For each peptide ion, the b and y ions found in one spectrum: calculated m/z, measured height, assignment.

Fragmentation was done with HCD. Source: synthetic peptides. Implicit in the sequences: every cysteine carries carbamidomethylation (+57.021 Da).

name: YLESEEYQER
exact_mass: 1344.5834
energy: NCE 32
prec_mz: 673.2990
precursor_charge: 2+
mass_to_charge: [1182.527, 1069.443, 940.401, 853.369, 751.314, 724.326, 622.272, 595.283, 591.767, 493.229, 470.704, 432.220, 427.188, 406.197, 304.162, 277.155, 175.119]
intensity: [13, 100, 66, 18, 1, 25, 1, 24, 1, 1, 1, 9, 1, 6, 6, 37, 11]
ion: ["y9", "y8", "y7", "y6", "b6", "y5", "b5", "y4", "y9++", "b4", "y7++", "y3", "y6++", "b3", "y2", "b2", "y1"]

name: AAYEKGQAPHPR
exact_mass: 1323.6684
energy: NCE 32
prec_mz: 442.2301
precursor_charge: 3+
mass_to_charge: [1019.538, 890.495, 819.400, 762.401, 748.362, 705.379, 627.323, 591.804, 577.320, 510.273, 506.283, 458.730, 445.751, 435.187, 409.231, 381.704, 374.685, 306.145, 289.164, 272.172, 253.645, 205.119, 175.119, 143.081]
intensity: [4, 14, 4, 68, 8, 10, 17, 34, 35, 23, 100, 1, 71, 3, 21, 12, 1, 7, 5, 70, 27, 6, 17, 26]
ion: ["y9", "y8", "b8", "y7", "b7", "y6", "y11++", "y10++", "y5", "y9++", "y4", "b9++", "y8++", "b4", "y3", "y7++", "b7++", "b3", "y5++", "y2", "y4++", "y3++", "y1", "b2"]

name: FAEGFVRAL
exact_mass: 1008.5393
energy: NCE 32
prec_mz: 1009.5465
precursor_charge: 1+
mass_to_charge: [878.452, 862.478, 807.415, 791.441, 662.398, 651.314, 552.245, 458.309, 405.177, 359.240, 348.155, 219.113]
intensity: [11, 3, 45, 4, 100, 9, 19, 8, 15, 11, 6, 7]
ion: ["b8", "y8", "b7", "y7", "y6", "b6", "b5", "y4", "b4", "y3", "b3", "b2"]

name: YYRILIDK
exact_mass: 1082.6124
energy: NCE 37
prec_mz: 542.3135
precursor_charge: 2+
mass_to_charge: [937.514, 920.556, 822.487, 757.493, 709.403, 601.392, 596.319, 488.308, 483.235, 469.261, 460.782, 379.250, 375.224, 355.205, 327.134, 298.663, 262.140, 147.113]
intensity: [61, 9, 36, 9, 100, 4, 38, 4, 49, 1, 3, 1, 11, 3, 8, 5, 82, 71]
ion: ["b7", "y7", "b6", "y6", "b5", "y5", "b4", "y4", "b3", "b7++", "y7++", "y6++", "y3", "b5++", "b2", "b4++", "y2", "y1"]

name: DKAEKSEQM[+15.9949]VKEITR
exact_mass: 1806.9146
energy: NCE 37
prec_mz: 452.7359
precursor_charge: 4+
mass_to_charge: [916.437, 892.492, 788.378, 747.385, 745.457, 682.864, 646.388, 618.816, 575.300, 572.304, 522.271, 518.293, 510.779, 458.722, 455.578, 446.750, 444.209, 394.693, 389.251, 373.232, 355.162, 323.698, 315.166, 276.167, 244.129, 216.134, 195.129, 175.119]
intensity: [1, 3, 1, 2, 16, 10, 44, 21, 7, 6, 10, 100, 5, 2, 5, 7, 10, 2, 56, 4, 1, 10, 7, 36, 12, 4, 1, 42]
ion: ["b8", "y7", "b7", "y12++", "y6", "y11++", "y5", "y10++", "y9++", "b5", "y13+++", "y4", "y8++", "b8++", "y11+++", "y7++", "b4", "b7++", "y3", "y6++", "b9+++", "y5++", "b3", "y2", "b2", "y5+++", "y3++", "y1"]

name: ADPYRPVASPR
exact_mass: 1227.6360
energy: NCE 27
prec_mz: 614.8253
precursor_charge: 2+
mass_to_charge: [1054.532, 957.479, 870.447, 799.410, 626.362, 603.289, 579.307, 529.309, 521.793, 473.267, 430.241, 391.735, 359.204, 284.124, 272.172, 187.071, 175.119]
intensity: [1, 1, 1, 1, 2, 1, 1, 1, 100, 1, 1, 1, 1, 1, 1, 1, 1]
ion: ["b10", "b9", "b8", "b7", "y6", "b5", "y10++", "y5", "y9++", "y8++", "y4", "y7++", "y3", "b3", "y2", "b2", "y1"]